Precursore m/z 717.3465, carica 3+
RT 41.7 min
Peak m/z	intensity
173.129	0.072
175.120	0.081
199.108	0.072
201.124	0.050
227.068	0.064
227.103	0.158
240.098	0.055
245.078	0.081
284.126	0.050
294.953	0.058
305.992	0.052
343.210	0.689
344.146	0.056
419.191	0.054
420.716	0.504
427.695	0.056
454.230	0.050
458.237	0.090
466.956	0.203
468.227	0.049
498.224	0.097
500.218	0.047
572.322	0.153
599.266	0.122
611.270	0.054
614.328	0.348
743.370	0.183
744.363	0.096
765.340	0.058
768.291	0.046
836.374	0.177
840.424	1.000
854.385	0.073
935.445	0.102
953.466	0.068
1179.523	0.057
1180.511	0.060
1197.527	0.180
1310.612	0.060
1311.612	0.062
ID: EQLM[Oxidation]HQAVEDLPEGVDPAR
Reliability: almost certain
Close rivals: none in contention
Modifications: oxidation on M4
Molecular formula: C90H144N26O33S
Calculated monoisotopic mass: 2149.0110 Da
Bond coverage: 8 of 18
From protein: Villin-like protein (VILL, O15195)
Protein's organism: Homo sapiens
What each peak is:
175.120: y1
199.108: int(PE-CO)
227.068: int(ED-H2O)
227.103: int(PE)
240.098: b2-H2O
245.078: int(ED)
284.126: int(PEG)
343.210: y3
344.146: int(VED)
420.716: y8++
427.695: b7++
454.230: b4-CH4SO
458.237: y4
468.227: b8-H2O++
498.224: int(PEGVD)
500.218: b4-H2O
599.266: b10++
614.328: y6
743.370: y7
765.340: b6-H2O
836.374: b7-H2O
840.424: y8
854.385: b7
935.445: b8-H2O
1179.523: b10-H2O
1197.527: b10
1310.612: b11
1311.612: b11 isotope

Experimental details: Material from Homo sapiens was analysed. The proteins underwent trypsin digestion. Fragmentation was done with HCD.